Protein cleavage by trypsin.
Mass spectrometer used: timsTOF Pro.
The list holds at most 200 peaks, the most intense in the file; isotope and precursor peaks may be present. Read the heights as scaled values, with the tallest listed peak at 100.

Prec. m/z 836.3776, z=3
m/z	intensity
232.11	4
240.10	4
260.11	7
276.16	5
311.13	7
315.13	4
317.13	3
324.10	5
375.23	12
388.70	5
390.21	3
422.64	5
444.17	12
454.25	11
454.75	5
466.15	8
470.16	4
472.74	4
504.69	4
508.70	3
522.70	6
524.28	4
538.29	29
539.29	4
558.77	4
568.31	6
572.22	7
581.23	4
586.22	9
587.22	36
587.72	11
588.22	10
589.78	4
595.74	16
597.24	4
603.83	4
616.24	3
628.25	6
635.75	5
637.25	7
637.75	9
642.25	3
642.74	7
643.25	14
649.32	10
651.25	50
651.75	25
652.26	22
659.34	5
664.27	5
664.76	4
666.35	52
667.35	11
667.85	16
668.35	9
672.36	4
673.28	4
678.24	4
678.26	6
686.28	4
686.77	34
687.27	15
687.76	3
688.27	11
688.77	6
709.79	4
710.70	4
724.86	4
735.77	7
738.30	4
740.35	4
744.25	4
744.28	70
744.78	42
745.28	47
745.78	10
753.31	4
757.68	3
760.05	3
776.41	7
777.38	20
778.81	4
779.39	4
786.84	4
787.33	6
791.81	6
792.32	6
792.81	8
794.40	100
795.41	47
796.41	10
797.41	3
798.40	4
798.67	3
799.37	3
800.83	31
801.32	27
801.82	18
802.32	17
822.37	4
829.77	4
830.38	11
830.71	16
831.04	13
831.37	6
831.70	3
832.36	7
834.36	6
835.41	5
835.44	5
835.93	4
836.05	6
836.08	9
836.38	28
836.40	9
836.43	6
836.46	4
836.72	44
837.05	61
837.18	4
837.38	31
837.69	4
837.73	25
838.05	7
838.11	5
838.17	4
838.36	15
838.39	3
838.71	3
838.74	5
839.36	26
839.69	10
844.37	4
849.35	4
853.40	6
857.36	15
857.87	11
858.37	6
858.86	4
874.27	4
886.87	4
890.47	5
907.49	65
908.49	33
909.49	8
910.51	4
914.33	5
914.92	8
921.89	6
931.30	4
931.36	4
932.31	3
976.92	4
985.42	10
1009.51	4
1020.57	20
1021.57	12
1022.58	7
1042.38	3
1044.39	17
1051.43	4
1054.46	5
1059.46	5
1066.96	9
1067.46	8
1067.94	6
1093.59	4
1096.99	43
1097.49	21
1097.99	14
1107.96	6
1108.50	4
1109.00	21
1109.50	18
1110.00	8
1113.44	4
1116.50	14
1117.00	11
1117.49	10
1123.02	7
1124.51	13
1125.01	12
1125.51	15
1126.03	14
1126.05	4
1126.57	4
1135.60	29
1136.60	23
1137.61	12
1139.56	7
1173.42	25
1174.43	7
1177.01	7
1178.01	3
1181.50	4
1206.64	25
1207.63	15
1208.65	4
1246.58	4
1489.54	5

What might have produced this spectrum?
C(cam)VDDGHC(cam)SLEQADLIQQYVEK
ID confidence: secure

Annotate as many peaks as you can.
794.40: y(6)
744.28: b(13)²⁺
907.49: y(7)
666.35: y(5)
651.25: b(11)²⁺
795.41: y(6) M+1
745.28: b(13)²⁺ M+2
744.78: b(13)²⁺ M+1
587.22: b(10)²⁺
686.77: b(12)²⁺
908.49: y(7) M+1
800.83: b(14)²⁺
538.29: y(4)
1135.60: y(9)
836.38: parent³⁺
1173.42: b(10)
651.75: b(11)²⁺ M+1
1206.64: y(10)
1136.60: y(9) M+1
652.26: b(11)²⁺ M+2
777.38: y(6)-NH3
1020.57: y(8)
1044.39: b(9)
830.71: parent-H2O³⁺ M+1
667.85: y(11)²⁺
857.36: b(15)²⁺
1125.51: y(19)²⁺ M+2
687.27: b(12)²⁺ M+1
1207.63: y(10) M+1
1116.50: b(19)²⁺
831.04: parent-H2O³⁺ M+2
1124.51: y(19)²⁺
375.23: y(3)
1137.61: y(9) M+2
444.17: EQAD internal
1125.01: y(19)²⁺ M+1
1021.57: y(8) M+1
454.25: y(7)²⁺
667.35: y(5) M+1
830.38: parent-H2O³⁺
857.87: b(15)²⁺ M+1
1117.00: b(19)²⁺ M+1
649.32: y(5)-NH3
1117.49: b(19)²⁺ M+2
796.41: y(6) M+2
985.42: b(17)²⁺
745.78: b(13)²⁺ M+3
668.35: y(11)²⁺ M+1
1066.96: b(18)²⁺
1067.46: b(18)²⁺ M+1
466.15: b(8)²⁺
792.81: b(14)-H2O²⁺ M+2
909.49: y(7) M+2
642.74: b(11)-NH3²⁺
1022.58: y(8) M+2
1174.43: b(10) M+1
260.11: b(2)
735.77: b(13)-NH3²⁺
522.70: b(9)²⁺
791.81: b(14)-H2O²⁺
678.26: b(12)-NH3²⁺
831.37: parent-H2O³⁺ M+3
792.32: b(14)-H2O²⁺ M+1
858.37: b(15)²⁺ M+2
1107.96: b(19)-NH3²⁺
659.34: y(11)-NH3²⁺
890.47: y(7)-NH3
422.64: b(7)²⁺
388.70: y(6)-H2O²⁺
276.16: y(2)
454.75: y(7)²⁺ M+1
931.30: b(8)
539.29: y(4) M+1
315.13: QAD internal
976.92: b(17)-NH3²⁺
232.11: a(2)
603.83: y(10)²⁺
858.86: b(15)²⁺ M+3
932.31: b(8) M+1
642.25: b(11)-H2O²⁺
797.41: y(6) M+3

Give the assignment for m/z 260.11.
Assignment for m/z 260.11: b(2), i.e. the first 2 residues (CV), charge 1+.

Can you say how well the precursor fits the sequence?
A theoretical m/z of 836.3774 puts the error at +0.2 ppm.

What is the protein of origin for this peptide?
Uncharacterized protein (JYZ213_LOCUS31392, A0A815CS10, Adineta steineri), residues 428 to 448; the same sequence is also encoded elsewhere (other genes: 5).

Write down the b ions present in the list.
b2, b7, b8, b9, b10, b11, b12, b13, b14, b15, b17, b18 and b19.